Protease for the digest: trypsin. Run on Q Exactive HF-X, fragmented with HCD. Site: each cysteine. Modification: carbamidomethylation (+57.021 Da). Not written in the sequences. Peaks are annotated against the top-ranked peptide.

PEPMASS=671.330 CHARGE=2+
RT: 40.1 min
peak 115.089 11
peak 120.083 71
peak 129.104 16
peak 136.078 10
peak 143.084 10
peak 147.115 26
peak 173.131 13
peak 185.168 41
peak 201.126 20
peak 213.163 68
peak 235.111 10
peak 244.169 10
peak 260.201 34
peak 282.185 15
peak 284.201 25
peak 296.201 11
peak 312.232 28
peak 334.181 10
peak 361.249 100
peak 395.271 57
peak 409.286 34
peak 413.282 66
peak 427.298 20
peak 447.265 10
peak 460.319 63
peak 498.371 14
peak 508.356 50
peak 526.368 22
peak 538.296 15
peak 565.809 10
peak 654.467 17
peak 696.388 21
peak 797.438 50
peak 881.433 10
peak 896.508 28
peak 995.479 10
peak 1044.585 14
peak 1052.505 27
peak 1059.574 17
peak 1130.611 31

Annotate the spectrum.
y(1) +K	147.12
y(4) +YVE	538.30
y(7) +DEV	881.43
y(8) +N	995.48
y(9) +G	1052.51
b(2) +AA	143.08
y(1)-H2O	129.10
a(2)	115.09
imm(F)	120.08
imm(Y)	136.08

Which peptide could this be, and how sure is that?
AAFGNDEVYVEK, high, 99%

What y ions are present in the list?
y1, y4, y7, y8 and y9.

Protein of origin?
Pyruvate carboxylase (CNY62_02285, A0A1D2LTM3, Brochothrix thermosphacta), residues 193 to 204; the same sequence is also encoded elsewhere (other genes: 1).

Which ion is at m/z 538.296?
The signal at m/z 538.296 is annotated y(4): the last 4 residues (YVEK), charge 1+.

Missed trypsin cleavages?
Missed sites: 0.